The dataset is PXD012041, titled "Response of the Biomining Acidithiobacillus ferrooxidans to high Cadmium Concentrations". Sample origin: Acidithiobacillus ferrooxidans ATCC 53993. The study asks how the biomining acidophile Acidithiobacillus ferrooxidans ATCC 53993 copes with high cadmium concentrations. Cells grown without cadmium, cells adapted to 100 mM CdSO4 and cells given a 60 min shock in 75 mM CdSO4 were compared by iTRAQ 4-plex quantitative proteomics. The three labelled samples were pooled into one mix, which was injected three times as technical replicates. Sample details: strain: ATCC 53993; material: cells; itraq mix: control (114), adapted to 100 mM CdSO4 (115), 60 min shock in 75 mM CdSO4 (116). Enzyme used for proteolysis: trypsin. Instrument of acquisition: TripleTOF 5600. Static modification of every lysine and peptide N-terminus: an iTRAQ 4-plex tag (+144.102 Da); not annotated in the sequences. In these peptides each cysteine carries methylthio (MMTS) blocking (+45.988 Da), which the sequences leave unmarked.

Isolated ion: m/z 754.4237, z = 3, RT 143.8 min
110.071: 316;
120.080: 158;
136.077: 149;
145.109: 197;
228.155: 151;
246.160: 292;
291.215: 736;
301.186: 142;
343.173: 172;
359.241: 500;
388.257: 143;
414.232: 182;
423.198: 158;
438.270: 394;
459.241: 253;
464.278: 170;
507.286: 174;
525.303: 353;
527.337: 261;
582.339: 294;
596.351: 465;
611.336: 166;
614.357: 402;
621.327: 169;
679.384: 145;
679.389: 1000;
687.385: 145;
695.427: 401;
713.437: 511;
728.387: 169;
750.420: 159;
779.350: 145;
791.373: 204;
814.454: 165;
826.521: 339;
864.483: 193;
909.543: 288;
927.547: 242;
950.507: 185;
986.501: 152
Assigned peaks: 120.080 = imm(F) | 145.109 = tag ion | 246.160 = b1 | 291.215 = y1 | 359.241 = b2 | 527.337 = b4 | 582.339 = y4 | 596.351 = b5-18 | 614.357 = b5 | 679.389 = y5 | 695.427 = b6-18 | 713.437 = b6 | 750.420 = y6 | 826.521 = b7 | 864.483 = y7 | 909.543 = b8-18 | 927.547 = b8
Candidate: TIPASVLTLEDLNAPGSFK
P(correct): 99%
Alternative assignments: none found
Modified residues: only the fixed ones; Precursor error: -2.9 ppm; Matched intensity: 59%; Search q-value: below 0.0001; Order not fixed by the main ion series: P3-A4, L9-L12, G16-F18